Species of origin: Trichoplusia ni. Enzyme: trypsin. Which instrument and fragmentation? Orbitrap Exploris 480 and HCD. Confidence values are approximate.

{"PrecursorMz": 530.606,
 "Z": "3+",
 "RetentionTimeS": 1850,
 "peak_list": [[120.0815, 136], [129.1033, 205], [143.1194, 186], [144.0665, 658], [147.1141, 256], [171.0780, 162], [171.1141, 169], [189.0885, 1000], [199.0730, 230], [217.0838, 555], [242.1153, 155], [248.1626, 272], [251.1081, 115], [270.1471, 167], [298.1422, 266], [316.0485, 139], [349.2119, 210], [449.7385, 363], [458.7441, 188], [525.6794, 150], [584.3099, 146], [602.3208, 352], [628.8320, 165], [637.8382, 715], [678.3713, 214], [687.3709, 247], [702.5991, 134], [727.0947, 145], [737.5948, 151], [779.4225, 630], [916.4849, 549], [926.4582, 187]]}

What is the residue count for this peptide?
15 residues long.

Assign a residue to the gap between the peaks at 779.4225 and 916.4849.
Gap: 137.0624 | Match: histidine (H) | Residue mass: 137.0589

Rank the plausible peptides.
DTVASTVHTTIDTTK 0.99

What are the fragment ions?
147.1141 = y1, 248.1626 = y2, 349.2119 = y3, 678.3713 = y6, 779.4225 = y7, 916.4849 = y8, 458.7441 = y8++, 602.3208 = y11++, 637.8382 = y12++, 687.3709 = y13++, 217.0838 = b2, 129.1033 = y1-H2O, 449.7385 = y8-H2O++, 628.8320 = y12-H2O++, 199.0730 = b2-H2O, 298.1422 = b3-H2O, 189.0885 = a2, 143.1194 = internal-VA-CO, 171.1141 = internal-VA

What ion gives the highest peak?
m/z 189.0885 is due to a2, that is, the first 2 residues (DT), charge 1+, minus CO.

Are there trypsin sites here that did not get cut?
It has none.

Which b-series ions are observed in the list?
b2.

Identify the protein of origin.
Perilipin-4-like isoform X1 (LOC113502218, A0A7E5WFK9), residues 650 to 664.